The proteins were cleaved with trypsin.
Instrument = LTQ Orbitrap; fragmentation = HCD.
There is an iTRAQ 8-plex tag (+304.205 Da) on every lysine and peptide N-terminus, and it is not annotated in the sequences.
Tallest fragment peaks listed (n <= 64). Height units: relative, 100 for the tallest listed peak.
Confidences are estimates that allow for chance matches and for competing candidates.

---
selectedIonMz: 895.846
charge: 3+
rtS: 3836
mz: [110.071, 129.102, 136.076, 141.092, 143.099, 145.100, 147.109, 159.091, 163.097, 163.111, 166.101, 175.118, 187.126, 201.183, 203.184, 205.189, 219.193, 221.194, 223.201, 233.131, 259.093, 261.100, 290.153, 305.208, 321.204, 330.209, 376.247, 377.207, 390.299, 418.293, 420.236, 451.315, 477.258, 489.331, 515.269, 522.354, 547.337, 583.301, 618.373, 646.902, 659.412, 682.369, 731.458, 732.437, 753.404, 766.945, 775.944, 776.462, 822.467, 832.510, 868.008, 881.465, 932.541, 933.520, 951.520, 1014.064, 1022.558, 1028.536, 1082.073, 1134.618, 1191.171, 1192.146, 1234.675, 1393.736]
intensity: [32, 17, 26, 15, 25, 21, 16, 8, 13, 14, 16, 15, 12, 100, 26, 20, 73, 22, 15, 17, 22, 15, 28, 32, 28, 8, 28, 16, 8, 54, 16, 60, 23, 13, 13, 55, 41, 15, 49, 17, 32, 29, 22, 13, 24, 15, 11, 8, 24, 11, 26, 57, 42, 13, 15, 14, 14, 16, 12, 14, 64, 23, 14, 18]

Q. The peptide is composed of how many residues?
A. Residues: 17.

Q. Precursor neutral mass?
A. (m/z − 1.00728) × 3 = 2684.516 Da.

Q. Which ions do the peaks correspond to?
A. 110.071 is imm H | 136.076 is imm Y | 330.209 is y3++ | 390.299 is a1 | 418.293 is b1 | 451.315 is y1 | 522.354 is y2 | 547.337 is b2 | 618.373 is b3 | 646.902 is b6++ | 659.412 is y3 | 731.458 is b4 | 732.437 is b9++ | 766.945 is b10-H2O++ | 775.944 is b10++ | 822.467 is y4 | 868.008 is b12++ | 932.541 is b13++ | 933.520 is y5-H2O | 951.520 is y5 | 1014.064 is b14++ | 1022.558 is y6 | 1134.618 is y16++ | 1393.736 is y11

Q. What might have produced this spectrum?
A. LEALKEGGGSLAEYHAK (confidence 99%)

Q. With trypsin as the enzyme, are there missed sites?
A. The chain stayed uncut after K5, which makes 1.

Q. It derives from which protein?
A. Apolipoprotein A-I (APOA1, P15497), residues 201 to 217.